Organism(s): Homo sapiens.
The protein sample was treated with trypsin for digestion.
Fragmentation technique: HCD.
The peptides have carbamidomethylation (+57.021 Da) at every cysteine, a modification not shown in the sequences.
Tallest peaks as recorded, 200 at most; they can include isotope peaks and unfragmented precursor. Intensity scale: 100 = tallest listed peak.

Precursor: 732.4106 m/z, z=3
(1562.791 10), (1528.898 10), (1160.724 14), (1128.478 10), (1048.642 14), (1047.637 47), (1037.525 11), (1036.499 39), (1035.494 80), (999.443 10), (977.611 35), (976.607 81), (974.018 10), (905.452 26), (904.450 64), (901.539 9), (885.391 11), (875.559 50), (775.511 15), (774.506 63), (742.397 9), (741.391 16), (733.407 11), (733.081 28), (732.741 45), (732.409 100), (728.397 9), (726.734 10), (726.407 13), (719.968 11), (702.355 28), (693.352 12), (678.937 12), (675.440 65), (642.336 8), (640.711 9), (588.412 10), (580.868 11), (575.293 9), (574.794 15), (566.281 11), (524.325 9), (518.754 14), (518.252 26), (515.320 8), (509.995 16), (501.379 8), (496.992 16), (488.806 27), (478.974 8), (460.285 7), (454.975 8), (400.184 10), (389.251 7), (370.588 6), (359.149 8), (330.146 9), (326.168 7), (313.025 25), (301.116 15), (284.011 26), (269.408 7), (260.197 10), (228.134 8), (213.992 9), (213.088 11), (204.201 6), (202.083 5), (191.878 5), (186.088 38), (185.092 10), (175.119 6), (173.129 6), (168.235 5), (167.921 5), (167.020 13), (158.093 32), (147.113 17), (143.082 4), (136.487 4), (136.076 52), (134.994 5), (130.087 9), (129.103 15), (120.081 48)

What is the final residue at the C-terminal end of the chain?
Lysine (K).

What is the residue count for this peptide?
20 residues long.

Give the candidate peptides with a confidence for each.
NADVKNVYMLATTVSSKILK
How sure: secure
Alternatives: n/a

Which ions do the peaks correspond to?
129.103 y1-H2O+, 130.087 y1-NH3+, 136.076 immonium Y, 147.113 y1+, 158.093 a2+, 186.088 b2+, 260.197 y2+, 301.116 b3+, 400.184 b4+, 488.806 y9++, 501.379 y4+, 515.320 y10-H2O++, 518.252 b9++, 518.754 b9++ isotope, 524.325 y10++, 566.281 b10-NH3++, 574.794 b10++, 575.293 b10++ isotope, 580.868 y11++, 588.412 y5+, 675.440 y6+, 702.355 b13-H2O++, 726.407 prec-H2O+++, 732.409 prec+++, 732.741 prec+++ isotope, 733.081 prec+++ 2nd isotope, 741.391 b7+, 742.397 b7+ isotope, 774.506 y7+, 775.511 y7+ isotope, 875.559 y8+, 904.450 b8+, 905.452 b8+ isotope, 976.607 y9+, 977.611 y9+ isotope, 1035.494 b9+, 1036.499 b9+ isotope, 1047.637 y10+, 1048.642 y10+ isotope, 1160.724 y11+

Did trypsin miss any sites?
Yes, 2: after K5 and K17.

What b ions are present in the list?
b2, b3, b4, b7, b8, b9 and b10.

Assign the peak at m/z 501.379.
Identity of m/z 501.379: y4+ - the last 4 residues (KILK), charge 1+.